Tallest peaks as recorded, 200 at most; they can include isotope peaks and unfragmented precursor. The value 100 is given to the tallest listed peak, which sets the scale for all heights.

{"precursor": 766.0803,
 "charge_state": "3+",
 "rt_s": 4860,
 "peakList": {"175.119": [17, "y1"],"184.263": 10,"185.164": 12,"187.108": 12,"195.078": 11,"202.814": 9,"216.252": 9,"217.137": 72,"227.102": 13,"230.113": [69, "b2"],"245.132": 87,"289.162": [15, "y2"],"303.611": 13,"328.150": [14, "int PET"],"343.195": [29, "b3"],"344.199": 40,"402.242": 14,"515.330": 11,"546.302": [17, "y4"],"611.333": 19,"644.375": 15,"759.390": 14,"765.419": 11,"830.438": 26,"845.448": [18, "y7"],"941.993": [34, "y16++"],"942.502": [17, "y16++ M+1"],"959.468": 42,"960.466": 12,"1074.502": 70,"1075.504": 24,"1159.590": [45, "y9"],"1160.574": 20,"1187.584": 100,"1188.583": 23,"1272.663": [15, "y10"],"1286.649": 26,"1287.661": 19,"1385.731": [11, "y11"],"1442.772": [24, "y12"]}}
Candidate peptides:
1. TQLAPETLGLIWQIADKENR, probability 0.99
PTMs: none; Chemical formula: C102H166N28O32; Monoisotopic mass: 2295.2223 Da; Matched intensity: 31%; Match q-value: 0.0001; Species: Aspergillus brasiliensis; Measured neutral mass: 2295.219 Da

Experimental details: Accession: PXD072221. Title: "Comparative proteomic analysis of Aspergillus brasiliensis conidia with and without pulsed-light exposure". Sample: Aspergillus brasiliensis CBS 101740. Enzyme: trypsin. The instrument used was Q Exactive HF.